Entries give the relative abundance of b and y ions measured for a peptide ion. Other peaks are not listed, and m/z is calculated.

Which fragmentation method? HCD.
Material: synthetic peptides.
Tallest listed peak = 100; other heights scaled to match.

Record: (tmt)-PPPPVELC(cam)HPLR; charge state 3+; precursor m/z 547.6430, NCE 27
	mass_to_charge = 175.119; intensity = 24; label = y1
	mass_to_charge = 261.661; intensity = 53; label = y4²⁺
	mass_to_charge = 288.203; intensity = 6; label = y2
	mass_to_charge = 327.223; intensity = 34; label = b1
	mass_to_charge = 341.676; intensity = 32; label = y5²⁺
	mass_to_charge = 385.256; intensity = 100; label = y3
	mass_to_charge = 398.218; intensity = 53; label = y6²⁺
	mass_to_charge = 462.740; intensity = 31; label = y7²⁺
	mass_to_charge = 522.315; intensity = 94; label = y4
	mass_to_charge = 628.837; intensity = 44; label = b9²⁺
	mass_to_charge = 657.853; intensity = 23; label = y11²⁺
	mass_to_charge = 682.345; intensity = 92; label = y5
	mass_to_charge = 717.450; intensity = 53; label = b5
	mass_to_charge = 733.905; intensity = 18; label = b11²⁺
	mass_to_charge = 795.429; intensity = 55; label = y6
	mass_to_charge = 846.492; intensity = 81; label = b6
	mass_to_charge = 924.472; intensity = 64; label = y7
	mass_to_charge = 959.576; intensity = 23; label = b7
	mass_to_charge = 1023.540; intensity = 16; label = y8
	mass_to_charge = 1119.607; intensity = 21; label = b8
	mass_to_charge = 1120.593; intensity = 24; label = y9

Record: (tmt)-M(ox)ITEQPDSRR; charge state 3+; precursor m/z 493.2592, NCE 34
	mass_to_charge = 175.119; intensity = 22; label = y1
	mass_to_charge = 209.630; intensity = 100; label = y3²⁺
	mass_to_charge = 315.670; intensity = 28; label = y5²⁺
	mass_to_charge = 379.699; intensity = 50; label = y6²⁺
	mass_to_charge = 418.252; intensity = 6; label = y3
	mass_to_charge = 444.220; intensity = 17; label = y7²⁺
	mass_to_charge = 490.290; intensity = 11; label = b2
	mass_to_charge = 551.286; intensity = 6; label = y9²⁺
	mass_to_charge = 591.337; intensity = 6; label = b3
	mass_to_charge = 630.332; intensity = 33; label = y5
	mass_to_charge = 652.329; intensity = 6; label = b9²⁺
	mass_to_charge = 720.380; intensity = 22; label = b4
	mass_to_charge = 848.439; intensity = 6; label = b5

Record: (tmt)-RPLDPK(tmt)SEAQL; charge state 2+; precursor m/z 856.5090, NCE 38
	mass_to_charge = 386.271; intensity = 25; label = b1
	mass_to_charge = 583.377; intensity = 3; label = b6²⁺
	mass_to_charge = 596.408; intensity = 3; label = b3
	mass_to_charge = 626.893; intensity = 2; label = b7²⁺
	mass_to_charge = 691.414; intensity = 13; label = b8²⁺
	mass_to_charge = 711.435; intensity = 100; label = b4
	mass_to_charge = 726.932; intensity = 7; label = b9²⁺
	mass_to_charge = 790.962; intensity = 9; label = b10²⁺
	mass_to_charge = 1001.583; intensity = 58; label = y7
	mass_to_charge = 1116.610; intensity = 1; label = y8
	mass_to_charge = 1326.747; intensity = 7; label = y10

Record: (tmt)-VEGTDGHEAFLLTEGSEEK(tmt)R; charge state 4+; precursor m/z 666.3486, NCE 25
	mass_to_charge = 175.119; intensity = 5; label = y1
	mass_to_charge = 266.692; intensity = 8; label = y2²⁺
	mass_to_charge = 329.239; intensity = 3; label = b1
	mass_to_charge = 331.213; intensity = 3; label = y3²⁺
	mass_to_charge = 458.281; intensity = 4; label = b2
	mass_to_charge = 463.232; intensity = 45; label = b7²⁺
	mass_to_charge = 467.761; intensity = 18; label = y6²⁺
	mass_to_charge = 527.754; intensity = 100; label = b8²⁺
	mass_to_charge = 532.283; intensity = 5; label = y7²⁺
	mass_to_charge = 563.272; intensity = 64; label = b9²⁺
	mass_to_charge = 582.807; intensity = 26; label = y8²⁺
	mass_to_charge = 625.665; intensity = 10; label = y14³⁺
	mass_to_charge = 636.807; intensity = 33; label = b10²⁺
	mass_to_charge = 639.349; intensity = 50; label = y9²⁺
	mass_to_charge = 693.349; intensity = 27; label = b11²⁺
	mass_to_charge = 695.891; intensity = 41; label = y10²⁺
	mass_to_charge = 731.377; intensity = 38; label = b5
	mass_to_charge = 749.891; intensity = 6; label = b12²⁺
	mass_to_charge = 769.425; intensity = 55; label = y11²⁺
	mass_to_charge = 788.399; intensity = 22; label = b6
	mass_to_charge = 804.943; intensity = 79; label = y12²⁺
	mass_to_charge = 869.465; intensity = 49; label = y13²⁺
	mass_to_charge = 925.458; intensity = 5; label = b7

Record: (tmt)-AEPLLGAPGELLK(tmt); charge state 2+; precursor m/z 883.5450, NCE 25
	mass_to_charge = 301.207; intensity = 12; label = b1
	mass_to_charge = 376.276; intensity = 55; label = y1
	mass_to_charge = 430.250; intensity = 100; label = b2
	mass_to_charge = 489.360; intensity = 13; label = y2
	mass_to_charge = 527.303; intensity = 3; label = b3
	mass_to_charge = 602.444; intensity = 14; label = y3
	mass_to_charge = 640.387; intensity = 21; label = b4
	mass_to_charge = 668.924; intensity = 14; label = y11²⁺
	mass_to_charge = 753.471; intensity = 37; label = b5
	mass_to_charge = 810.492; intensity = 20; label = b6
	mass_to_charge = 881.529; intensity = 62; label = b7
	mass_to_charge = 885.561; intensity = 85; label = y6
	mass_to_charge = 956.598; intensity = 14; label = y7
	mass_to_charge = 1013.619; intensity = 39; label = y8
	mass_to_charge = 1126.703; intensity = 17; label = y9
	mass_to_charge = 1164.646; intensity = 11; label = b10
	mass_to_charge = 1277.730; intensity = 9; label = b11
	mass_to_charge = 1336.840; intensity = 64; label = y11
	mass_to_charge = 1390.814; intensity = 15; label = b12
	mass_to_charge = 1465.883; intensity = 9; label = y12

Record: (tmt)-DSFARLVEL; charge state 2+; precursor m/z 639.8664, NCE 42
	mass_to_charge = 132.102; intensity = 14; label = y1
	mass_to_charge = 261.145; intensity = 4; label = y2
	mass_to_charge = 345.197; intensity = 56; label = b1
	mass_to_charge = 360.213; intensity = 3; label = y3
	mass_to_charge = 403.722; intensity = 100; label = b5²⁺
	mass_to_charge = 432.229; intensity = 36; label = b2
	mass_to_charge = 460.264; intensity = 19; label = b6²⁺
	mass_to_charge = 509.798; intensity = 18; label = b7²⁺
	mass_to_charge = 574.319; intensity = 23; label = b8²⁺
	mass_to_charge = 579.298; intensity = 100; label = b3
	mass_to_charge = 629.398; intensity = 5; label = y5
	mass_to_charge = 650.335; intensity = 45; label = b4
	mass_to_charge = 700.435; intensity = 8; label = y6
	mass_to_charge = 806.436; intensity = 3; label = b5
	mass_to_charge = 847.504; intensity = 8; label = y7
	mass_to_charge = 934.536; intensity = 60; label = y8

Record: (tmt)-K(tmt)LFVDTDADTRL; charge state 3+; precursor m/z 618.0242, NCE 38
	mass_to_charge = 132.102; intensity = 1; label = y1
	mass_to_charge = 288.203; intensity = 2; label = y2
	mass_to_charge = 294.218; intensity = 9; label = b1²⁺
	mass_to_charge = 350.760; intensity = 14; label = b2²⁺
	mass_to_charge = 389.251; intensity = 100; label = y3
	mass_to_charge = 424.294; intensity = 28; label = b3²⁺
	mass_to_charge = 473.828; intensity = 11; label = b4²⁺
	mass_to_charge = 504.278; intensity = 1; label = y4
	mass_to_charge = 531.342; intensity = 54; label = b5²⁺
	mass_to_charge = 575.315; intensity = 14; label = y5
	mass_to_charge = 581.865; intensity = 6; label = b6²⁺
	mass_to_charge = 587.428; intensity = 4; label = b1
	mass_to_charge = 639.379; intensity = 45; label = b7²⁺
	mass_to_charge = 674.897; intensity = 10; label = b8²⁺
	mass_to_charge = 690.342; intensity = 2; label = y6
	mass_to_charge = 700.512; intensity = 1; label = b2
	mass_to_charge = 732.411; intensity = 86; label = b9²⁺
	mass_to_charge = 782.935; intensity = 3; label = b10²⁺
	mass_to_charge = 791.389; intensity = 13; label = y7
	mass_to_charge = 906.416; intensity = 6; label = y8
	mass_to_charge = 946.649; intensity = 1; label = b4
	mass_to_charge = 1005.485; intensity = 4; label = y9
	mass_to_charge = 1061.676; intensity = 1; label = b5
	mass_to_charge = 1152.553; intensity = 3; label = y10
	mass_to_charge = 1265.637; intensity = 2; label = y11

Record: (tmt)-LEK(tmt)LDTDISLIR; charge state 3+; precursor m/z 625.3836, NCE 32
	mass_to_charge = 175.119; intensity = 24; label = y1
	mass_to_charge = 288.203; intensity = 1; label = y2
	mass_to_charge = 343.254; intensity = 5; label = b1
	mass_to_charge = 401.287; intensity = 2; label = y3
	mass_to_charge = 415.281; intensity = 5; label = b3²⁺
	mass_to_charge = 471.823; intensity = 6; label = b4²⁺
	mass_to_charge = 472.297; intensity = 5; label = b2
	mass_to_charge = 488.319; intensity = 3; label = y4
	mass_to_charge = 529.337; intensity = 71; label = b5²⁺
	mass_to_charge = 579.860; intensity = 4; label = b6²⁺
	mass_to_charge = 601.403; intensity = 43; label = y5
	mass_to_charge = 637.374; intensity = 100; label = b7²⁺
	mass_to_charge = 693.916; intensity = 12; label = b8²⁺
	mass_to_charge = 701.927; intensity = 9; label = y10²⁺
	mass_to_charge = 716.430; intensity = 3; label = y6
	mass_to_charge = 737.432; intensity = 38; label = b9²⁺
	mass_to_charge = 766.448; intensity = 13; label = y11²⁺
	mass_to_charge = 793.974; intensity = 30; label = b10²⁺
	mass_to_charge = 817.478; intensity = 35; label = y7
	mass_to_charge = 850.516; intensity = 22; label = b11²⁺
	mass_to_charge = 932.505; intensity = 5; label = y8
	mass_to_charge = 1045.589; intensity = 3; label = y9